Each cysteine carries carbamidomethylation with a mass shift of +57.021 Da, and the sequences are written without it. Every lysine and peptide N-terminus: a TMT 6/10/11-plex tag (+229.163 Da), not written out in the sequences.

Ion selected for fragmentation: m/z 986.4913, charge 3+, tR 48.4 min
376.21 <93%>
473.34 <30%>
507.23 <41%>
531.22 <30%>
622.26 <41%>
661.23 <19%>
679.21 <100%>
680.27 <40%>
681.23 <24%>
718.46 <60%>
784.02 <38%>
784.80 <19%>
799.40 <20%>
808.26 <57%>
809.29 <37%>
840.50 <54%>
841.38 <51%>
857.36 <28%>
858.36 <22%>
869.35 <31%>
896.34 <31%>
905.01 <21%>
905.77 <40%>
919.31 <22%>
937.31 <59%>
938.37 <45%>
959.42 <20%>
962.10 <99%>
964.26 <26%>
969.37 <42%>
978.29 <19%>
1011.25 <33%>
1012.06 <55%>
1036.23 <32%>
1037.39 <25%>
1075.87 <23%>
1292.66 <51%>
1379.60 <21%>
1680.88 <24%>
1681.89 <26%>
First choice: SVDPTQTEYQGMIEIVEEGDMK
Reliability: strong
PTMs: only the fixed ones
Molecular formula: C121[13C]8H207N27[15N]2O45S2
Error: +2.3 ppm
Matched intensity: 54%
Bonds covered: 12 of 21
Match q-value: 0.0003
Organism: Homo sapiens
Neutral mass: 2956.452 Da
Stretches of unproven order: S1-D3, P4-Q6, T7-G11, I15-V16
Assigned peaks: 679.21 y4 | 376.21 y1 | 718.46 b11^2 | 937.31 y6 | 808.26 y5 | 840.50 b13^2 | 938.37 y6 isotope | 507.23 y2 | 622.26 y3 | 680.27 y4 isotope | 784.02 b12^2 | 809.29 y5 isotope | 1011.25 b16^2 | 531.22 b3 | 857.36 b6 | 1075.87 b17^2 | 919.31 y6-H2O | 905.01 b14^2 | 661.23 y4-H2O

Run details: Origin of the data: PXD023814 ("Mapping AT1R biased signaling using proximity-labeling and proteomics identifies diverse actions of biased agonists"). The sample analysed here came from Homo sapiens. Experimental condition: material: cells (streptavidin-enriched proximity-labeled proteins); genotype: doxycycline-inducible AT1R-APEX overexpression; extract: biotin-streptavidin enrichment; method: TMT multiplexed labeling, Orbitrap. Protease for the digest: trypsin. The spectra were recorded with CID fragmentation. Fragment tolerance: 0.5 m/z.